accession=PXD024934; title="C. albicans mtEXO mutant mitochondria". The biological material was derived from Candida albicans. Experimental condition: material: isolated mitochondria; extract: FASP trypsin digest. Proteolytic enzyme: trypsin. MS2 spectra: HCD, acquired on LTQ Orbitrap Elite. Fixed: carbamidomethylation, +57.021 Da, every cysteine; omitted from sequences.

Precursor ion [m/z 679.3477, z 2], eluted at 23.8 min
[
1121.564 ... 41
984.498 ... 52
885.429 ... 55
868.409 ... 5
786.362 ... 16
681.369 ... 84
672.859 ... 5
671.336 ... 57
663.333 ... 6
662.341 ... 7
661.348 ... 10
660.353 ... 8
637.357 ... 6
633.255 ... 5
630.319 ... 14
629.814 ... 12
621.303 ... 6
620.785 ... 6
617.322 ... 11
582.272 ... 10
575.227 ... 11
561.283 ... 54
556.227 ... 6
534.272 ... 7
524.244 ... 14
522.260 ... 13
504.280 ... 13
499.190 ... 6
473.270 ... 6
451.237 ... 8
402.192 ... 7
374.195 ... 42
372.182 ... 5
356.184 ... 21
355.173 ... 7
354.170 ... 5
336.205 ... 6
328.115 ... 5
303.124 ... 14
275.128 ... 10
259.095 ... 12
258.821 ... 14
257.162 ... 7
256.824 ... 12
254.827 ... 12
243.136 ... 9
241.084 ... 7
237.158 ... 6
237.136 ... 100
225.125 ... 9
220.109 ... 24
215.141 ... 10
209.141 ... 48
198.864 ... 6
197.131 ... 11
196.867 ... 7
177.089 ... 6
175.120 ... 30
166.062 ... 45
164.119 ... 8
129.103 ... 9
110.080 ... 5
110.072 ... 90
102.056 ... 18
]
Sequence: VHHVVDHMVER
Posterior probability: 99%
Theoretical neutral mass: 1356.6721 Da
Organism: Candida albicans
Order taken from the database: M8-E10
Fragment matches:
- Imm-E, 102.056
- Imm-H, 110.072
- y1, 175.120
- a2, 209.141
- b2, 237.136
- int HH, 275.128
- int HVV, 336.205
- b3-H2O, 356.184
- b3, 374.195
- b4, 473.270
- y4, 534.272
- y9^2, 561.283
- y10-NH3^2, 621.303
- y10^2, 629.814
- y10^2 iso1, 630.319
- y5, 671.336
- y6, 786.362
- y7-NH3, 868.409
- y7, 885.429
- y8, 984.498
- y9, 1121.564